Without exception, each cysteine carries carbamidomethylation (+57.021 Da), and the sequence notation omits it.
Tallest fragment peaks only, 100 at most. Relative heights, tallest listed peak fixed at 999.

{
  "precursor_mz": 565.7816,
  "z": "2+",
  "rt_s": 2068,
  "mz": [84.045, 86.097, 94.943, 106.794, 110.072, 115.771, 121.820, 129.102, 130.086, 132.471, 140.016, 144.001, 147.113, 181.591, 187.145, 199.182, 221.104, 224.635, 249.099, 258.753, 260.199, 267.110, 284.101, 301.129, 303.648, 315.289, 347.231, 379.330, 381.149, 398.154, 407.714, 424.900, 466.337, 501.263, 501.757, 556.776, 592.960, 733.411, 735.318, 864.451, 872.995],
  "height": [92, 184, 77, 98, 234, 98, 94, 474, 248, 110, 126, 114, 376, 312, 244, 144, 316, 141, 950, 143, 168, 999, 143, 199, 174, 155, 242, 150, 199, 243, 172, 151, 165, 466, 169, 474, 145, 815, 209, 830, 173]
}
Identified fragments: 147.11 (y(1) +K), 260.20 (y(2) +L), 347.23 (y(3) +S), 733.41 (y(7)), 864.45 (y(8) +M), 501.26 (y(9)^2 +H), 267.11 (b(2) +EH), 398.15 (b(3) +M), 129.10 (y(1)-H2O), 130.09 (y(1)-NH3), 249.10 (b(2)-H2O), 556.78 (prec-H2O^2), 84.05 (immonium E-H2O), 86.10 (immonium L/I), 110.07 (immonium H)
Proposed peptide: EHMGESLSLK
ID confidence: near certain
Error: +4.3 ppm
Matched intensity: 62%
Species: Homo sapiens
Precursor neutral mass: 1129.549 Da

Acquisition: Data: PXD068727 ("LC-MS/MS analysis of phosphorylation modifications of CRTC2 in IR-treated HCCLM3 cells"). The biological source of the sample is Homo sapiens. The sample: strain: HCCLM3; material: cells; treatment: ionizing irradiation; extract: CRTC2 pull-down, tryptic digest. The protein sample was treated with trypsin for digestion. Mass spectrometer Orbitrap Eclipse, fragmentation HCD.